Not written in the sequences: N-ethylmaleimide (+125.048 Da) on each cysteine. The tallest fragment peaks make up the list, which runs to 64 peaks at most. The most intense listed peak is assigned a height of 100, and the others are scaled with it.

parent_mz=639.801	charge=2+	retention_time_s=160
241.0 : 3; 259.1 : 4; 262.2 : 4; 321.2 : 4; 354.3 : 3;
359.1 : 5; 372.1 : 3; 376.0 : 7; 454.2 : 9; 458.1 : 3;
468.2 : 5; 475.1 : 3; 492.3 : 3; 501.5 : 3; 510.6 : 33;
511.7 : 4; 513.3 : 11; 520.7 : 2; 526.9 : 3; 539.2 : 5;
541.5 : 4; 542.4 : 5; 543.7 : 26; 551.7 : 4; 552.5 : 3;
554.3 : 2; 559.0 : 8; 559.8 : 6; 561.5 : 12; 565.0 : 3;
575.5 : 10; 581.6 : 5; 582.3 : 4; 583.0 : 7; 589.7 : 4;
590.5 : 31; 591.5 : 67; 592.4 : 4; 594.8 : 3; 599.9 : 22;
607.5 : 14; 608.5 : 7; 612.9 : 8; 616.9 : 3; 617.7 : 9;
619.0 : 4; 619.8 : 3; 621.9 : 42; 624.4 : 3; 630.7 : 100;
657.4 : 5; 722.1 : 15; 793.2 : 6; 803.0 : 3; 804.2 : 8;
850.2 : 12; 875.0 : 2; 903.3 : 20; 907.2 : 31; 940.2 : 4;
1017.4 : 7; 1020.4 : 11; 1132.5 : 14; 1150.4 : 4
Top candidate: EELGGAYTHSSK
Estimated confidence: 0.99
Competing matches: none
Mods: none
Molecular formula: C54H83N15O21
Monoisotopic mass: 1277.5888 Da
Matched intensity: 40%
Bonds covered: 7 of 11
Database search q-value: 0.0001
Neutral mass: 1277.587 Da
Residues the ladder does not order: G5-A6, T8-H9, S10-K12
Explained peaks: [(241.0, "b2-H2O"), (259.1, "b2"), (321.2, "y3"), (372.1, "b3"), (454.2, "y9^2"), (468.2, "b5-H2O"), (510.6, "y10^2"), (539.2, "b6-H2O"), (559.0, "y5"), (575.5, "y11^2"), (630.7, "parent-H2O^2"), (722.1, "y6"), (803.0, "b8-H2O"), (850.2, "y8"), (907.2, "y9"), (940.2, "b9-H2O"), (1020.4, "y10"), (1132.5, "b11 or y11-NH3")]

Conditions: Protease for the digest: trypsin. Acquisition details: instrument Orbitrap Fusion Lumos, fragmentation CID. Fragment tolerance: 0.5 m/z.